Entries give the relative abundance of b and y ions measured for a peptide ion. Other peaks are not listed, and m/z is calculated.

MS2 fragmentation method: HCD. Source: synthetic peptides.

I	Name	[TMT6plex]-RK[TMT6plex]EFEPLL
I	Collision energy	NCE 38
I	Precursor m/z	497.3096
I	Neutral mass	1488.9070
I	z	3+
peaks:
132.102=333 (y1),
245.186=74 (y2),
342.239=111 (y3),
436.790=222 (b3^2+),
510.324=148 (b4^2+),
552.829=111 (y7^2+),
574.845=999 (b5^2+),
623.371=592 (b6^2+),
679.913=296 (b7^2+)

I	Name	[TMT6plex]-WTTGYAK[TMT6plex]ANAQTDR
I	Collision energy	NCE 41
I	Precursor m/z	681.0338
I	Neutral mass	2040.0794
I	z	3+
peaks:
175.119=999 (y1),
290.146=50 (y2),
391.194=70 (y3),
416.250=310 (b1),
517.297=130 (b2),
519.252=50 (y4),
566.817=30 (y8^2+),
590.289=80 (y5),
602.336=50 (y9^2+),
618.345=70 (b3),
633.866=140 (b7^2+),
669.385=60 (b8^2+),
683.867=20 (y10^2+),
704.332=80 (y6),
712.378=90 (y11^2+),
726.406=140 (b9^2+),
761.925=60 (b10^2+),
762.902=70 (y12^2+),
775.369=130 (y7),
813.426=140 (y13^2+),
825.954=30 (b11^2+),
838.430=100 (b5),
909.467=60 (b6),
933.991=90 (b13^2+),
1132.627=20 (y8),
1366.728=10 (y10),
1423.749=20 (y11)

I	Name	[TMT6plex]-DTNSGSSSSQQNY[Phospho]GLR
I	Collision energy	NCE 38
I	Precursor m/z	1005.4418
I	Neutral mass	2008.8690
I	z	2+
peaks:
175.119=689 (y1),
288.203=90 (y2),
345.197=999 (b1),
446.245=330 (b2),
560.288=380 (b3),
588.254=130 (y4),
647.320=310 (b4),
702.297=160 (y5),
704.341=320 (b5),
791.373=290 (b6),
878.405=250 (b7),
1045.446=140 (y8),
1052.469=270 (b9),
1132.478=150 (y9),
1180.528=130 (b10),
1219.510=120 (y10),
1306.542=90 (y11),
1308.587=110 (b11),
1363.564=180 (y12),
1422.629=80 (b12),
1450.596=140 (y13),
1564.639=120 (y14),
1665.686=190 (y15)

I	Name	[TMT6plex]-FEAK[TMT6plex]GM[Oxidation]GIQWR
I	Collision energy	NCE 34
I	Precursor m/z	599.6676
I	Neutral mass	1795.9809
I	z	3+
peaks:
175.119=999 (y1),
361.198=151 (y2),
377.239=333 (b1),
467.792=394 (b4^2+),
489.257=121 (y3),
496.302=272 (b5^2+),
506.281=484 (b2),
569.820=212 (b6^2+),
577.318=212 (b3),
598.331=363 (b7^2+),
602.341=61 (y4),
646.361=151 (y9^2+),
654.873=303 (b8^2+),
659.362=454 (y5),
710.882=212 (y10^2+),
718.902=454 (b9^2+),
811.942=151 (b10^2+),
1420.757=91 (y10)

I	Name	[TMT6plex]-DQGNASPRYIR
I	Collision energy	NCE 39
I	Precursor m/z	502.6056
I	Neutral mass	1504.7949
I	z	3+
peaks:
175.119=999 (y1),
288.203=79 (y2),
345.197=473 (b1),
352.714=210 (y5^2+),
396.230=79 (y6^2+),
431.748=79 (y7^2+),
451.266=210 (y3),
473.256=263 (b2),
488.770=26 (y8^2+),
517.281=131 (y9^2+),
528.275=342 (b8^2+),
530.277=421 (b3),
581.310=973 (y10^2+),
609.807=158 (b9^2+),
644.320=605 (b4),
666.349=210 (b10^2+),
704.420=26 (y5),
715.357=237 (b5),
802.389=79 (b6)

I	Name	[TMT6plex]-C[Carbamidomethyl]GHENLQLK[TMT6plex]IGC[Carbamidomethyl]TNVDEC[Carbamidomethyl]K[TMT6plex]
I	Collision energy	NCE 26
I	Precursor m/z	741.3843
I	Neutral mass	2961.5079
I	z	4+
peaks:
357.166=59 (b4^2+),
376.276=176 (y1),
390.692=118 (y4^2+),
414.187=294 (b5^2+),
470.729=235 (b6^2+),
513.622=294 (b9^3+),
534.758=411 (b7^2+),
536.306=411 (y2),
551.317=235 (b10^3+),
570.324=118 (b11^3+),
584.281=59 (b3),
591.300=118 (b8^2+),
623.667=59 (b12^3+),
657.350=118 (b13^3+),
665.349=411 (y3),
695.364=529 (b14^3+),
728.387=705 (b15^3+),
766.729=353 (b16^3+),
769.929=294 (b9^2+),
780.376=999 (y4),
809.744=294 (b17^3+),
826.471=294 (b10^2+),
854.982=118 (b11^2+),
879.444=235 (y5),
891.468=353 (y11^2+),
940.451=59 (b6),
948.010=294 (y12^2+),
985.521=59 (b13^2+),
993.487=59 (y6),
1012.039=176 (y13^2+),
1042.543=294 (b14^2+),
1092.077=118 (b15^2+),
1125.603=59 (y15^2+),
1149.590=118 (b16^2+),
1311.587=118 (y9),
1424.671=59 (y10)

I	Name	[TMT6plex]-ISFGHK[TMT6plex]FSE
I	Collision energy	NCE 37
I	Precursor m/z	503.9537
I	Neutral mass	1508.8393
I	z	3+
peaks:
148.060=30 (y1),
235.092=30 (y2),
343.254=70 (b1),
386.221=190 (b5^2+),
430.286=170 (b2),
438.742=30 (y5^2+),
564.850=110 (b6^2+),
577.355=130 (b3),
584.303=20 (y8^2+),
634.376=999 (b4),
739.419=190 (y4),
771.435=20 (b5),
876.478=20 (y5),
933.499=30 (y6)

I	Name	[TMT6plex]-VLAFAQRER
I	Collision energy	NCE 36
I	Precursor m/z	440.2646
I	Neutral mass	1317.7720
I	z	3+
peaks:
175.119=460 (y1),
230.635=30 (y3^2+),
294.664=20 (y4^2+),
304.162=120 (y2),
329.239=350 (b1),
330.183=50 (y5^2+),
403.717=40 (y6^2+),
439.236=70 (y7^2+),
442.323=589 (b2),
460.263=20 (y3),
495.778=290 (y8^2+),
508.316=90 (b7^2+),
513.360=999 (b3),
572.837=90 (b8^2+),
588.321=40 (y4),
659.358=70 (y5),
660.428=290 (b4),
731.465=90 (b5),
806.427=50 (y6),
859.524=30 (b6),
877.464=50 (y7),
990.548=50 (y8)

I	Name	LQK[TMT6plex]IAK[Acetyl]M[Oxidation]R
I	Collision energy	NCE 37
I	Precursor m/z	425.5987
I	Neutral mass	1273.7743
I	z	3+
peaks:
175.119=799 (y1),
242.150=899 (b2),
300.208=999 (b3^2+),
322.154=110 (y2),
356.750=60 (b4^2+),
492.260=460 (y3),
517.323=839 (y6^2+),
563.297=879 (y4),
581.352=300 (y7^2+),
599.408=609 (b3),
676.381=260 (y5)

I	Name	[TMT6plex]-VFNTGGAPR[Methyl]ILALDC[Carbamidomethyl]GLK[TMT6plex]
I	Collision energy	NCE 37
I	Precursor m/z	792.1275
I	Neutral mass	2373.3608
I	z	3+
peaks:
329.239=999 (b1),
376.276=709 (y1),
476.307=280 (b2),
489.360=100 (y2),
546.381=280 (y3),
572.327=170 (b9^2+),
590.350=260 (b3),
685.411=80 (b11^2+),
691.398=140 (b4),
706.412=999 (y4),
720.930=80 (b12^2+),
748.419=70 (b5),
749.952=100 (y11^2+),
785.471=40 (y12^2+),
805.441=200 (b6),
813.982=40 (y13^2+),
821.439=460 (y5),
834.985=929 (b14^2+),
842.492=210 (y14^2+),
876.478=659 (b7),
893.016=140 (y15^2+),
934.523=280 (y6),
943.511=120 (b16^2+),
950.038=210 (y16^2+),
973.530=50 (b8),
1000.053=80 (b17^2+),
1005.560=320 (y7),
1023.572=699 (y17^2+),
1118.644=200 (y8),
1231.728=80 (y9),
1668.964=30 (b14)

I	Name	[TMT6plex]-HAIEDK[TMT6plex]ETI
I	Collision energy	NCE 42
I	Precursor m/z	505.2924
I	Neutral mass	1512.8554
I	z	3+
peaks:
132.102=100 (y1),
184.118=100 (b1^2+),
219.637=110 (b2^2+),
233.150=100 (y2),
276.179=50 (b3^2+),
340.700=50 (b4^2+),
367.229=799 (b1),
398.214=100 (b5^2+),
438.266=999 (b2),
551.350=160 (b3),
576.843=110 (b6^2+),
641.364=80 (b7^2+),
680.393=30 (b4),
719.450=50 (y4),
795.420=110 (b5),
834.477=40 (y5),
963.520=30 (y6)